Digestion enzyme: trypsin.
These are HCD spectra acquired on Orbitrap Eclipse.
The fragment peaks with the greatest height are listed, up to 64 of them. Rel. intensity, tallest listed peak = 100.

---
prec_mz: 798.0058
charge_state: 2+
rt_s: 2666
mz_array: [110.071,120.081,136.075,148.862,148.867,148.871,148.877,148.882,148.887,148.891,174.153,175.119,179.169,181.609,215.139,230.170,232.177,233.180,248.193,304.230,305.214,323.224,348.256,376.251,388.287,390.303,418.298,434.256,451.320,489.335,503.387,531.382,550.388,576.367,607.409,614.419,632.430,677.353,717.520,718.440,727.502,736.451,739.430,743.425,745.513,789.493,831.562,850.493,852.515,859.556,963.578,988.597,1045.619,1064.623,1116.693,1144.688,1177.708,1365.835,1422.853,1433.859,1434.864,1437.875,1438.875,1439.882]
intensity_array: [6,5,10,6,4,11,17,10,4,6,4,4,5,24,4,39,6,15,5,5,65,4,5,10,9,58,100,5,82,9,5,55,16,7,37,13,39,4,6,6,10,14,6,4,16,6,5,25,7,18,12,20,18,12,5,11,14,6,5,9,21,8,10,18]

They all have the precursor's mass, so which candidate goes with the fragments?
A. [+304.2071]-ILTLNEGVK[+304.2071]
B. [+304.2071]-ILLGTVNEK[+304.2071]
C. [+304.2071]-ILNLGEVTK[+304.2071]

A - [+304.2071]-ILTLNEGVK[+304.2071].

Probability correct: 99%
What each peak is:
* 451.320 = y1
* 550.388 = y2
* 607.409 = y3
* 736.451 = y4
* 850.493 = y5
* 963.578 = y6
* 1064.623 = y7
* 1177.708 = y8
* 418.298 = b1
* 531.382 = b2
* 632.430 = b3
* 745.513 = b4
* 859.556 = b5
* 988.597 = b6
* 1045.619 = b7
* 1144.688 = b8
* 718.440 = y4-H2O
* 614.419 = b3-H2O
* 727.502 = b4-H2O
* 390.303 = a1
* 503.387 = a2
* 717.520 = a4
* 831.562 = a5
* 1116.693 = a8
* 789.493 = precursor-NH3++
* 215.139 = int(LT)
* 305.214 = tag ion